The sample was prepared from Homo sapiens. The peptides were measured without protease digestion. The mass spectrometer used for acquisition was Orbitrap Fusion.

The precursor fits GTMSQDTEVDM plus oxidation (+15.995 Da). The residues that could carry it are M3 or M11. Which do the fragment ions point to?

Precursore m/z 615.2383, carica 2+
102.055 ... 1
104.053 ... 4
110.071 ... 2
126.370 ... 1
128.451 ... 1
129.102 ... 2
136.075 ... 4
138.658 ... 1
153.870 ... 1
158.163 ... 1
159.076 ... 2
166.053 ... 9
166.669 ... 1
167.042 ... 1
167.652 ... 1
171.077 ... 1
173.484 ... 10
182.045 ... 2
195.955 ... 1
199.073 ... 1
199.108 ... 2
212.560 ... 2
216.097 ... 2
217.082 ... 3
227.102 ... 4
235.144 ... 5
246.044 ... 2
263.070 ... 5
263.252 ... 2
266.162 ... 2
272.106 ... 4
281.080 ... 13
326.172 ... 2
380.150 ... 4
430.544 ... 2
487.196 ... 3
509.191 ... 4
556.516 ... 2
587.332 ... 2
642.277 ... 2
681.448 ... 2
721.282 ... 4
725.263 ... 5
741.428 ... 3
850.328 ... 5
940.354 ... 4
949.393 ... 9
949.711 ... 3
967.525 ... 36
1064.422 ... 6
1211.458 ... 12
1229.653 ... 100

M11 carries the modification: GTMSQDTEVDM[Oxidation]. The modification must be on M11, not on M3, to fit y1 at 166.053, y2 at 281.080 and b9 at 949.393.

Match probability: 0.99
Ions assigned: 166.053 y1; 281.080 y2; 380.150 y3; 509.191 y4; 725.263 y6; 940.354 y8; 159.076 b2; 721.282 b7; 850.328 b8; 949.393 b9; 1064.422 b10; 217.082 y2-CH4SO; 263.070 y2-H2O; 272.106 b3-H2O; 487.196 b5-H2O; 102.055 imm E; 104.053 imm M